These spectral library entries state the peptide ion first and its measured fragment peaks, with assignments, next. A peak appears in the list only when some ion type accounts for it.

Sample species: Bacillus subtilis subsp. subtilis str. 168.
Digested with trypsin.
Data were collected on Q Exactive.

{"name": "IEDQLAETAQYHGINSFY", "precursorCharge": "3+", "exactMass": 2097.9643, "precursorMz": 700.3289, "ms2": {"101.072": [3, "immonium Q"], "102.055": [2, "immonium E"], "110.072": [3, "immonium H"], "120.081": [100, "immonium F"], "136.076": [51, "immonium Y"], "157.133": [2, "internal LA-CO"], "171.113": [1, "internal GI"], "182.081": [58, "y1"], "185.129": [1, "internal LA"], "201.087": [2, "internal AE"], "202.082": [2, "internal NS"], "207.113": [8, "internal SF-CO"], "215.138": [14, "a2"], "235.107": [2, "internal SF"], "242.150": [3, "internal QL"], "243.134": [18, "b2"], "244.093": [16, "internal DQ"], "329.149": [5, "y2"], "355.123": [6, "internal EDQ-H2O"], "357.177": [5, "internal DQL"], "358.160": [9, "b3"], "373.135": [6, "internal EDQ"], "458.224": [3, "a4"], "468.206": [1, "b4-H2O"], "469.191": [1, "b4-NH3"], "486.219": [15, "b4"], "571.305": [1, "a5"], "599.301": [5, "b5"], "670.335": [3, "b6"], "782.359": [2, "b7-NH3"], "900.424": [1, "b8"], "954.436": [4, "b9-NH3"], "971.455": [2, "b9"]}}
ID confidence: 0.99